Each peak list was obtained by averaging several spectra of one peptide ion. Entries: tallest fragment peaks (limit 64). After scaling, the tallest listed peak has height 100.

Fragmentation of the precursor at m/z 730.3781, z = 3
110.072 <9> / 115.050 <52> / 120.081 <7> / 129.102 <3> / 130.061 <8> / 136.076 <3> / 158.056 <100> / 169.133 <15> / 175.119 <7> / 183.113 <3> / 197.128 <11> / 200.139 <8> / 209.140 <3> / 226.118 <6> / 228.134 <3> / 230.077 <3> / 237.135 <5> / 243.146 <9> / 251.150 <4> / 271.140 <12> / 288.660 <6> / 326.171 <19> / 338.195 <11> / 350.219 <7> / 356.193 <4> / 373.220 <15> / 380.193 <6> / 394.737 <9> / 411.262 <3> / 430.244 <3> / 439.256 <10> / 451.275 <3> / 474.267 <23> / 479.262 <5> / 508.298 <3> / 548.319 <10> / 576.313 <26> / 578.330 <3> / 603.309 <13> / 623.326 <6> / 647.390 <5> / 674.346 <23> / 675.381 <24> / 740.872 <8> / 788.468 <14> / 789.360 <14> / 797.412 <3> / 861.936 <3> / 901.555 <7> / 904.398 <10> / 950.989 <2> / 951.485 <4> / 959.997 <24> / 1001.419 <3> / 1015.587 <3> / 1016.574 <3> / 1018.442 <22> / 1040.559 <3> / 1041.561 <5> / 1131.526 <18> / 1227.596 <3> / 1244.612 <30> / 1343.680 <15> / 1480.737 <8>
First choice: [+43.0058]-NIPVELHVLLNDDAETPTR
Confidence: high
Other possibilities: none close
Mods: carbamylation on the N-terminus | Formula: C94H153N27O33 | Protein's organism: Escherichia coli
Annotation: {"175.12": "y1 +R", "373.22": "y3 +PT", "474.27": "y4 +T", "603.31": "y5 +E", "674.35": "y6 +A", "904.40": "y8 +DD", "1018.44": "y9 +N", "1131.53": "y10 +L", "1244.61": "y11 +L", "1343.68": "y12 +V", "1480.74": "y13 +H", "740.87": "y13(2+)", "797.41": "y14(2+) +L", "861.94": "y15(2+) +E", "960.00": "y17(2+) +PV", "158.06": "b1 +[+43.0058]-N", "271.14": "b2 +I", "356.19": "y3-NH3", "1001.42": "y9-NH3", "950.99": "y17-H2O(2+)", "951.49": "y17-NH3(2+)", "130.06": "a1", "243.15": "a2", "169.13": "int PV-CO", "197.13": "int PV", "200.14": "int LN-CO", "209.14": "int HV-CO", "228.13": "int LN", "230.08": "int ND", "237.14": "int HV", "251.15": "int LH", "326.17": "int PVE", "350.22": "int LHV", "380.19": "int ELH", "439.26": "int IPVE", "479.26": "int VELH", "576.31": "int PVELH", "675.38": "int PVELHV", "110.07": "imm. H"}

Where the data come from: The origin of the sample is Escherichia coli. Fragmentation by HCD.